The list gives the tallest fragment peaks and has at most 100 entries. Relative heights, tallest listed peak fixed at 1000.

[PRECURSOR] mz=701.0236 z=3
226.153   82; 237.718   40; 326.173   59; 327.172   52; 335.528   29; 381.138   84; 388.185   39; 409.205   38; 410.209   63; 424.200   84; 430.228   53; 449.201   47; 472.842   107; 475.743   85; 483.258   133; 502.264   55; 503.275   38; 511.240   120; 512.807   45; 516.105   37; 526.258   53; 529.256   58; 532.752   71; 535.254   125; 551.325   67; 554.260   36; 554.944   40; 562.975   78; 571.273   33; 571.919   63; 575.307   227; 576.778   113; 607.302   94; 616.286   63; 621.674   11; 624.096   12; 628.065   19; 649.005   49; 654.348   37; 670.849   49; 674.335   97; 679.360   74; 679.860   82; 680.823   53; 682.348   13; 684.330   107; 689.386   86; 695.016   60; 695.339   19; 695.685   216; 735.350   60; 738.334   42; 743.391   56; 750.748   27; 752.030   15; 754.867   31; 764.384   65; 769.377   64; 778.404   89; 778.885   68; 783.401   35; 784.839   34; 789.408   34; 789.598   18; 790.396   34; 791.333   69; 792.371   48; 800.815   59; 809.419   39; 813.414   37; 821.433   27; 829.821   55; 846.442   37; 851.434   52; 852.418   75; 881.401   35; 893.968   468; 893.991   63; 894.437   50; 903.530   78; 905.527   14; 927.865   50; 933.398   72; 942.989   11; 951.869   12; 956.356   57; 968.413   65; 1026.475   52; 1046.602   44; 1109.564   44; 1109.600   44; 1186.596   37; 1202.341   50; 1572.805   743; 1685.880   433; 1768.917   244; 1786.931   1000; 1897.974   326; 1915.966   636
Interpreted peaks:
1786.931 y16
1572.805 y14
1915.966 y17
893.968 y16^2
1685.880 y15
1897.974 y17-H2O
1768.917 y16-H2O
575.307 y5
511.240 b5-H2O
576.778 b11^2
679.860 y12^2 M+1
679.360 y12^2
532.752 b10-NH3^2
616.286 b6
695.016 parent-H2O^3
529.256 b5
743.391 y13^2
502.264 y9-NH3^2
430.228 int(TISQ)
670.849 y12-NH3^2
754.867 b14-H2O^2
695.339 parent-NH3^3
Possible identities: {"GQETISQLHSAFNLSELAR": "strong, 90%"}
Modifications: none
Formula: C90H145N27O31
Calculated monoisotopic mass: 2100.0600 Da
Precursor error: -5.2 ppm
Cleavages seen: 8 of 18
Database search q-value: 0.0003
Measured neutral mass: 2100.049 Da
Order not shown by the fragments: G1-Q2, L8-A11, F12-L14, S15-R19

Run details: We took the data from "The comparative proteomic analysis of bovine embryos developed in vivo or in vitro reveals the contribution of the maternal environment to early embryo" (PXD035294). Material from Bos taurus was analysed. Proteins were digested with trypsin. For these measurements the instrument was timsTOF.